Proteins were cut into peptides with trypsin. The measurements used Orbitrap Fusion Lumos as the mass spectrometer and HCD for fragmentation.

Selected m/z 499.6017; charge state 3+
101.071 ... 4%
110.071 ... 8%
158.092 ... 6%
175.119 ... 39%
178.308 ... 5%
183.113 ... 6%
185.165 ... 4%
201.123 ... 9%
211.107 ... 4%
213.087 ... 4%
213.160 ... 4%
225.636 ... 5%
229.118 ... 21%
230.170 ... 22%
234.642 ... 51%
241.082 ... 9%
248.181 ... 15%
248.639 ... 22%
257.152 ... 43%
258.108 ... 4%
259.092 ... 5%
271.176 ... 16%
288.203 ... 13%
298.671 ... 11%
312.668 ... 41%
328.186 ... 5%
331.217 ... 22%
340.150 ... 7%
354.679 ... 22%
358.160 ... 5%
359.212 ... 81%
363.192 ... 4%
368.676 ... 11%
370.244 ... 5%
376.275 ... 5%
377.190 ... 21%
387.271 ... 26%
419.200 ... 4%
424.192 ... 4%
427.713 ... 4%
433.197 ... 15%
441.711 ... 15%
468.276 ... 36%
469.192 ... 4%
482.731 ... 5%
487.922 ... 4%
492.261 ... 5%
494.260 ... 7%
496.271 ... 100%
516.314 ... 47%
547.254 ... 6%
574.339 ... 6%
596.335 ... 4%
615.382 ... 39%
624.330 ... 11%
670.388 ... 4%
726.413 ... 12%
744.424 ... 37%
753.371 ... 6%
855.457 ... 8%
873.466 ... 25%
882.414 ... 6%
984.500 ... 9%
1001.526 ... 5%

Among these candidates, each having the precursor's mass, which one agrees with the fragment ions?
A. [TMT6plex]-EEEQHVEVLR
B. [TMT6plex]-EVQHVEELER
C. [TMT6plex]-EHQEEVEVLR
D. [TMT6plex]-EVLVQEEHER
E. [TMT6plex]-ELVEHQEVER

Result: C, [TMT6plex]-EHQEEVEVLR. The b and y ion matches total 8 for A, 2 for B, 17 for C, 2 for D and 2 for E.

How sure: 0.99
Peak assignments: 175.12 y1 | 288.20 y2 | 387.27 y3 | 516.31 y4 | 615.38 y5 | 744.42 y6 | 873.47 y7 | 1001.53 y8 | 359.21 b1 | 496.27 b2 | 248.64 b2²⁺ | 624.33 b3 | 312.67 b3²⁺ | 753.37 b4 | 377.19 b4²⁺ | 882.41 b5 | 441.71 b5²⁺ | 158.09 y1-NH3 | 271.18 y2-NH3 | 370.24 y3-NH3 | 726.41 y6-H2O | 855.46 y7-H2O | 984.50 y8-NH3 | 492.26 y8-H2O²⁺ | 368.68 b4-NH3²⁺ | 433.20 b5-NH3²⁺ | 482.73 b6-NH3²⁺ | 547.25 b7-NH3²⁺ | 331.22 a1 | 468.28 a2 | 596.34 a3 | 185.17 int VL-CO | 201.12 int EV-CO | 211.11 int EV-H2O | 213.16 int VL | 229.12 int EV | 241.08 int EE-H2O | 258.11 int QE | 259.09 int EE | 328.19 int VEV | 340.15 int EEV-H2O | 358.16 int EEV | 101.07 immonium Q | 110.07 immonium H | 230.17 tag ion